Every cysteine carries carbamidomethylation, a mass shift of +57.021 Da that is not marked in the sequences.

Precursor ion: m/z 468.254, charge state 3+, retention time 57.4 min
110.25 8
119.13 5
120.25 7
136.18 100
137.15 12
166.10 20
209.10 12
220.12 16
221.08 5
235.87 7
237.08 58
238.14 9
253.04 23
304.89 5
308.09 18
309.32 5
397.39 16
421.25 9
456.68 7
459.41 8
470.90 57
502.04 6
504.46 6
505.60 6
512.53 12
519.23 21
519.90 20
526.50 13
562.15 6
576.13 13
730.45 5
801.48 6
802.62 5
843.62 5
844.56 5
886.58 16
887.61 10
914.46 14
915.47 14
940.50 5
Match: VHALTDRFPIYA - firm
Mods: none; Elemental formula: C66H99N17O17; Theoretical neutral mass: 1401.7405 Da; Matched intensity: 58%; Bond coverage: 7 of 11; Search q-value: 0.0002; Taxon: Methylorubrum extorquens; Order taken from the database: V1-H2, T5-R7, Y11-A12
Marked peaks: 119.13 b2++, 120.25 imm F, 136.18 imm Y, 209.10 a2+, 237.08 b2+, 253.04 y2+, 308.09 b3+, 397.39 b7++, 421.25 b4+, 470.90 b8++, 519.23 b9++, 576.13 b10++, 940.50 b8+

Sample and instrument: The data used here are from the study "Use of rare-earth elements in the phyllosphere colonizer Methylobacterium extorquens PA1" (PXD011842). Taxonomy: Methylorubrum extorquens PA1. Sample details: strain: PA1; material: bacterial cells; setting: in planta (Arabidopsis thaliana phyllosphere). Enzymatic digestion was performed using trypsin. Acquisition details: instrument Orbitrap Fusion, fragmentation HCD. Low-resolution MS/MS; allow 0.5 m/z on fragment masses.